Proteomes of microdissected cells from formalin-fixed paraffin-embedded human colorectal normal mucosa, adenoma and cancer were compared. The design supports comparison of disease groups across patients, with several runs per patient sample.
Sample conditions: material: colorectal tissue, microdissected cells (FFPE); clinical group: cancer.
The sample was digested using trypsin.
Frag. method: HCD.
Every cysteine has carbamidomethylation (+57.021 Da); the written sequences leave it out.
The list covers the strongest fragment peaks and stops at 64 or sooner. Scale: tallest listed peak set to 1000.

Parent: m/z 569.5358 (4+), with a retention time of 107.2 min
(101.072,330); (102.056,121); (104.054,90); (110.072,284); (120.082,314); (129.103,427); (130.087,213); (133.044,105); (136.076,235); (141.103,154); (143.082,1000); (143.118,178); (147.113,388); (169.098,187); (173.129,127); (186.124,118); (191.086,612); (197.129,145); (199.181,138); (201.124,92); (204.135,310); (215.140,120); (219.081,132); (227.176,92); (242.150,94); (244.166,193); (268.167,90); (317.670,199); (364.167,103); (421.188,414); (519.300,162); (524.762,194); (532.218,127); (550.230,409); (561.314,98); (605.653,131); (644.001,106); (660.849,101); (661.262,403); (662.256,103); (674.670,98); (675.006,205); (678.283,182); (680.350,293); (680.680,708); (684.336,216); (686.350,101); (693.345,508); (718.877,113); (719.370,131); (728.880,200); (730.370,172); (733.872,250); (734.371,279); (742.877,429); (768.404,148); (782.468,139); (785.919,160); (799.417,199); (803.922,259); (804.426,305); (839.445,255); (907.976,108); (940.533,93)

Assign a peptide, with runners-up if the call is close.
SMQNHAAVFRVGSVLQEGCGK 99%

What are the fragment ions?
ion	m/z
y1	147.113
y2	204.135
y3	364.167
y4	421.188
y5	550.230
y6	678.283
y13 2+	718.877
y14 2+	768.404
y15 2+	803.922
y16 2+	839.445
y17 2+	907.976
y17 3+	605.653
y19 3+	686.350
b2	219.081
b13 2+	693.345
b14 2+	742.877
b15 2+	799.417
y1-H2O	129.103
y1-NH3	130.087
y2-H2O	186.124
y5-H2O	532.218
y6-NH3	661.262
b13-H2O 2+	684.336
b14-H2O 2+	733.872
b14-NH3 2+	734.371
a2	191.086
int. AA	143.082
int. LQ	242.150
Imm-Q	101.072
Imm-E	102.056
Imm-M	104.054
Imm-H	110.072
Imm-F	120.082
Imm-C(cam)	133.044
y15 2+ iso1	804.426

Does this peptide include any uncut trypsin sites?
1 in total, after R10.